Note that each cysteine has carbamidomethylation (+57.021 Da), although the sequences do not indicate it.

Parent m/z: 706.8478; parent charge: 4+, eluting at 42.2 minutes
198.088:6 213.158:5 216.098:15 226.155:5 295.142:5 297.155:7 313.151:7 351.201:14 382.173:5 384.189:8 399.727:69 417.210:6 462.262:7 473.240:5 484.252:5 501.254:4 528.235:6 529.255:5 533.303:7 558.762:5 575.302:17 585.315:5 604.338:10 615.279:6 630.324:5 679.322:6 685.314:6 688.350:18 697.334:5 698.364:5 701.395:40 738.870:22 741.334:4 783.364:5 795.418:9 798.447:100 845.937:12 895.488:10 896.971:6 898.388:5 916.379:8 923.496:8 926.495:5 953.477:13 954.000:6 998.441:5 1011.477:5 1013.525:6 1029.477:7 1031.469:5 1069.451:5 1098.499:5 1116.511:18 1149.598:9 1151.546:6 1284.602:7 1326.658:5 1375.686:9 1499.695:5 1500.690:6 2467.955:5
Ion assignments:
462.26	y4
533.30	y5
604.34	y6
701.40	y7
351.20	y7^2+
798.45	y8
399.73	y8^2+
926.50	y9
1013.53	y10
473.24	b4
685.31	b6
1029.48	b10
1116.51	b11
558.76	b11^2+
1284.60	b13
1499.70	b15
845.94	y17-18^2+
898.39	b9-18
1011.48	b10-18
1098.50	b11-18
741.33	b15-18^2+
198.09	int(QS-18)
216.10	int(QS)
295.14	int(QSP-18)
297.16	int(PAQ)
313.15	int(QSP)
384.19	int(SPAQ)
1500.69	b15 isotope
Candidate: TKDQPDGSSLSPAQSPSQSQPPAASSLR
Probability: 0.90
Alternative assignments: -
Calculated monoisotopic mass: 2823.3635 Da
Matched intensity: 62%
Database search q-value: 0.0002
From protein: Myosin phosphatase Rho-interacting protein (MPRIP, Q6WCQ1)
Taxon: Homo sapiens
Residues the ladder does not order: T1-Q4, P5-D6, G7-L10, P12-A13, Q14-S15, P16-Q18, S25-R28

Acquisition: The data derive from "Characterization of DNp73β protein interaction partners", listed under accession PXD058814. organism=Homo sapiens. Sample conditions: strain: Saos-2; material: cells; extract: co-immunoprecipitate. Digested with trypsin. The measurements used Q Exactive HF as the mass spectrometer and HCD for fragmentation.